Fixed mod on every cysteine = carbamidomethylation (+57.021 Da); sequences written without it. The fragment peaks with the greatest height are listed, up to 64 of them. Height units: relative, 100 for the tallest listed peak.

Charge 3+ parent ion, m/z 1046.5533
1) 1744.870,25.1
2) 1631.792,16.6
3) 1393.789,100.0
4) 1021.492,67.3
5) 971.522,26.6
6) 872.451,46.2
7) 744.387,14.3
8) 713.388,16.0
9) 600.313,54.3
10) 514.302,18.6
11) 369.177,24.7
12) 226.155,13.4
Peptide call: RDYSSEVAIGPVDLEIPAGGITALIGPNGAGK (60%)
Neutral mass: 3136.638 Da
Ion assignments: GPVD internal = 369.177 | y7 = 600.313 | y8 = 713.388 | b9 = 1021.492 | y16 = 1393.789 | b15 = 1631.792 | b16 = 1744.870

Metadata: Sample organism: Microbacterium sp. Conditions of this sample: strain: HG3. Proteolytic enzyme: trypsin. MS instrument: Q Exactive HF.